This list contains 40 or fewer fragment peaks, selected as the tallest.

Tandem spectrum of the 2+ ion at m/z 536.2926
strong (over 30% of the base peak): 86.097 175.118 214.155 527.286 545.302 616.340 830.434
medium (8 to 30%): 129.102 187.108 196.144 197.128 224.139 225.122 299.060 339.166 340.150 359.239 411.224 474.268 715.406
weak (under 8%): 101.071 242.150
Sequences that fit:
* QLDVAADALR (confidence 99%)
Mods: none; Chemical formula: C45H78N14O16; Mass error: -1.3 ppm; Backbone bonds with an ion: 7 of 9; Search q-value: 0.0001; Source protein: Energy-dependent translational throttle protein EttA (ettA, Q88Q24); Protein's organism: Pseudomonas putida; Observed mass: 1070.571 Da
Annotation:
| m/z | ion |
|---|---|
| 616.34 | y6 |
| 527.29 | b5 |
| 830.43 | y8 |
| 86.10 | L/I immonium |
| 545.30 | y5 |
| 214.16 | a2 |
| 175.12 | y1 |
| 359.24 | y3 |
| 715.41 | y7 |
| 340.15 | b3-NH3 |
| 339.17 | b3-H2O |
| 224.14 | b2-H2O |
| 225.12 | b2-NH3 |
| 474.27 | y4 |
| 242.15 | b2 |
| 101.07 | a1 |

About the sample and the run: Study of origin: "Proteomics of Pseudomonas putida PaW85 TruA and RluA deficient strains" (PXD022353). The origin of the sample is Pseudomonas putida KT2440. Protein cleavage by trypsin. Instrument: LTQ Orbitrap XL.